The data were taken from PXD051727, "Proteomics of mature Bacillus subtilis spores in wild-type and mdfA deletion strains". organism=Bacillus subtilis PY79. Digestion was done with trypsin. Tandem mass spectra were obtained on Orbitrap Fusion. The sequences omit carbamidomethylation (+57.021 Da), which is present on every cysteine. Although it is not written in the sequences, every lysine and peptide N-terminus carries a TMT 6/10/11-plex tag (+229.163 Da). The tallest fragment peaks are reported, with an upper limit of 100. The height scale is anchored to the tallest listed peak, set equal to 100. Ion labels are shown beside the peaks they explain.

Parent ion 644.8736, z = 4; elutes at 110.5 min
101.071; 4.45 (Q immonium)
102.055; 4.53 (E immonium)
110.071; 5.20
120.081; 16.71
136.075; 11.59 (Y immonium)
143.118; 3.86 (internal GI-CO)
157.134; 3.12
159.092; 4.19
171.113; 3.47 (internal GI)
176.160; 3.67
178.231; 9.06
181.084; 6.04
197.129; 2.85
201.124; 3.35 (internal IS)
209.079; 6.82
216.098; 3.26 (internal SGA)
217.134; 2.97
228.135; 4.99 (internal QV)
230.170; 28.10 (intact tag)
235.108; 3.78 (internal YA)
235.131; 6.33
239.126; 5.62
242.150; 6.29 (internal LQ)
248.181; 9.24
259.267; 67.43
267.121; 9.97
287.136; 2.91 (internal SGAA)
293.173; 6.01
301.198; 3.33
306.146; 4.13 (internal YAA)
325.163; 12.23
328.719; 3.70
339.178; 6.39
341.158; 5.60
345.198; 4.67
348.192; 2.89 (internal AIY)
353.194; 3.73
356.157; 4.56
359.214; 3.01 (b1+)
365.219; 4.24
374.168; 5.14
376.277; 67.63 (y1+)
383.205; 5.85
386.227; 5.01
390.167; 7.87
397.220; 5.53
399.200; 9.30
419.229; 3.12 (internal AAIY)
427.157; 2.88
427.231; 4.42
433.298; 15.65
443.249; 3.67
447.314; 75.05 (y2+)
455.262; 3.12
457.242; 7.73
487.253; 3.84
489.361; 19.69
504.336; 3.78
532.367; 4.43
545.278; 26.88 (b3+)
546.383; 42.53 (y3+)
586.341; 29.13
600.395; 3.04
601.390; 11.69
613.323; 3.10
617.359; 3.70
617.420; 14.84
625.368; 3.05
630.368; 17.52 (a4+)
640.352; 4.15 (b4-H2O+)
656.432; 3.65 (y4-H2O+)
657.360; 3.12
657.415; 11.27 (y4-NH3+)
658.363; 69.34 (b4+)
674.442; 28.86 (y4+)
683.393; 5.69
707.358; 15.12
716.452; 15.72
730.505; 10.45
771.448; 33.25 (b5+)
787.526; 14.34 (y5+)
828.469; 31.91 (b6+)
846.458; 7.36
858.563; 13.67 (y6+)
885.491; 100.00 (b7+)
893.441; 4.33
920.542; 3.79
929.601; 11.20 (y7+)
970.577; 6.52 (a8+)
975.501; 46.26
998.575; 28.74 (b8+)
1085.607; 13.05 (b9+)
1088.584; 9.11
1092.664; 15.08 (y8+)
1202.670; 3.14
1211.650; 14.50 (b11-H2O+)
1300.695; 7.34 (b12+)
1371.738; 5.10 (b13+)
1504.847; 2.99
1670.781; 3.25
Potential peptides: {"EEGILGGISSGAAIYAALQVAK": 0.99}
Molecular formula: C110[13C]8H196N26[15N]2O35
Calculated mass: 2575.4627 Da
Bond coverage: 18 of 21
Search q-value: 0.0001
Protein: Cysteine synthase (cysK, P37887)
Location: 259-280
Precursor neutral mass: 2575.465 Da
Residues the ladder does not order: E2-G3, S10-A12